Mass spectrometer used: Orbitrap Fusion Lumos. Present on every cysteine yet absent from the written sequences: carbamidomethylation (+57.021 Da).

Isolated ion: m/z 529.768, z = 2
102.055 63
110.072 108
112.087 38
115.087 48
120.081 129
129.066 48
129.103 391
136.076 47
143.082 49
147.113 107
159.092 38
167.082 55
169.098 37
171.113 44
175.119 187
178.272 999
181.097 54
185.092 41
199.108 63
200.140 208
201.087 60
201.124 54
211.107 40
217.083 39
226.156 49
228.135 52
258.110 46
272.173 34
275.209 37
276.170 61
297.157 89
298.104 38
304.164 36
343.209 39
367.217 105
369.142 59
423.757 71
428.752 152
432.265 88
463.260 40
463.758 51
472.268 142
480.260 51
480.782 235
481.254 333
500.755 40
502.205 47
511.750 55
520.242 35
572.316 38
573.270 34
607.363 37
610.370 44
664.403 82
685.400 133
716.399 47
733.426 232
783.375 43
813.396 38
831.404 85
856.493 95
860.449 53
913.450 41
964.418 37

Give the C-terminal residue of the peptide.
K, lysine.

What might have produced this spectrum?
1. LNS(ph)FLEKK, 98%

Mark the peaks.
102.06,immonium E
120.08,immonium F
129.10,y1-H2O+
147.11,y1+
200.14,a2+
211.11,b2-NH3+
228.14,b2+
275.21,y2+
297.16,b3-H3PO4+
367.22,y6-H3PO4++
480.78,prec-H3PO4++
664.40,y5+
733.43,y6-H3PO4+
813.40,y6-H2O+
831.40,y6+